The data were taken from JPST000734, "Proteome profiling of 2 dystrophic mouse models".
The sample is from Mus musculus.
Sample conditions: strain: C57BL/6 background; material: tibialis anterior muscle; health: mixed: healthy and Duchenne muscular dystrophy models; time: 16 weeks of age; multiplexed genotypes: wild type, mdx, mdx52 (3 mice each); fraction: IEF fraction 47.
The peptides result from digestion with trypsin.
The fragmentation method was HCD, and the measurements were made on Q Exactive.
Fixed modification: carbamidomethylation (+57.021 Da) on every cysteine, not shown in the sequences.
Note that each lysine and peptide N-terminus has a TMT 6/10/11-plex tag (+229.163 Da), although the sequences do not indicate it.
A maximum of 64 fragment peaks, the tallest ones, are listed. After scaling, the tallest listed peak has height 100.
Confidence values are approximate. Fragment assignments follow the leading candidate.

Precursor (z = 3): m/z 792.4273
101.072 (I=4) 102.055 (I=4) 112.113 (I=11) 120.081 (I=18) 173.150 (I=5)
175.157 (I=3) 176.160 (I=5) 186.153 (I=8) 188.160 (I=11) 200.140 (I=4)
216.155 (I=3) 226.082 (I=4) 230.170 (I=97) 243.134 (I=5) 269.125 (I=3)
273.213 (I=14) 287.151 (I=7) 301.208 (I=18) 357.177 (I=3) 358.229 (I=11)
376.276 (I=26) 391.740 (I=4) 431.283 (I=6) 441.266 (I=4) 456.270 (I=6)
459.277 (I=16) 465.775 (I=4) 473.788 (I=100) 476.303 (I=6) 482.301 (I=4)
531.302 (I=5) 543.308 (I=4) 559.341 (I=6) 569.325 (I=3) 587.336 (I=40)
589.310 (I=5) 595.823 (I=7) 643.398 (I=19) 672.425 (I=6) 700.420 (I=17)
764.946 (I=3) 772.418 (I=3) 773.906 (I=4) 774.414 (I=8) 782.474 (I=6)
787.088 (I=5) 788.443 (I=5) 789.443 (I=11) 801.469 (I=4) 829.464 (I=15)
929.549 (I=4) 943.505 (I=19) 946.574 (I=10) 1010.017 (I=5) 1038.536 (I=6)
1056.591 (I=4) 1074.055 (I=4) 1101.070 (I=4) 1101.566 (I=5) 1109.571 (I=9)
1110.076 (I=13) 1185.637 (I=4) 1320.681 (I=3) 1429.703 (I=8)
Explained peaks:
| m/z | ion |
|---|---|
| 376.276 | y1+ +K |
| 643.398 | y4+ +N(-nh3)GL |
| 946.574 | y6+ +FR |
| 473.788 | y6++ |
| 531.302 | y7++ +D |
| 595.823 | y8++ +E |
| 773.906 | y11++ +NIE |
| 301.208 | b1+ +A |
| 358.229 | b2+ +G |
| 459.277 | b3+ +T |
| 587.336 | b4+ +Q |
| 700.420 | b5+ +I |
| 829.464 | b6+ +E |
| 943.505 | b7+ +N |
| 1056.591 | b8+ +I |
| 1185.637 | b9+ +E |
| 1429.703 | b11+ +ED |
| 782.474 | y5-NH3+ |
| 391.740 | y5-NH3++ |
| 929.549 | y6-NH3+ |
| 441.266 | b3-H2O+ |
| 569.325 | b4-H2O+ |
| 273.213 | a1+ |
| 431.283 | a3+ |
| 559.341 | a4+ |
| 672.425 | a5+ |
| 801.469 | a6+ |
| 243.134 | internal IE |
| 357.177 | internal IEN |
| 101.072 | immonium Q |
| 102.055 | immonium E |
| 120.081 | immonium F |
| 230.170 | whole tag |
Possible peptides:
1. AGTQIENIEEDFRN(-nh3)GLK (0.70)
2. other (0.30)
Observed mass: 2374.260 Da